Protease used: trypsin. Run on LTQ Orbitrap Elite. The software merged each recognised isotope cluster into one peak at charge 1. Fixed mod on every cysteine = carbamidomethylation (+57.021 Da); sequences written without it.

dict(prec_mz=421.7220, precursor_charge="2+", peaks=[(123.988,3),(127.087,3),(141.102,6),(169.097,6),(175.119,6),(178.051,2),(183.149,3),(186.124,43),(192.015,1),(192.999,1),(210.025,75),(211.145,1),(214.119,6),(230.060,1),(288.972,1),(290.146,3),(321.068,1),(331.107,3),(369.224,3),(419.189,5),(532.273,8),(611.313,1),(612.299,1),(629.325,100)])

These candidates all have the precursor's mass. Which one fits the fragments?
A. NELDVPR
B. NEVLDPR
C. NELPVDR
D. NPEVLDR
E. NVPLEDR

Pick E, NVPLEDR.

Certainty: 99%
Peak identities: 175.119 = y1, 290.146 = y2, 419.189 = y3, 532.273 = y4, 629.325 = y5, 214.119 = b2, 611.313 = y5-H2O, 612.299 = y5-NH3, 186.124 = a2, 183.149 = PL-CO internal, 211.145 = PL internal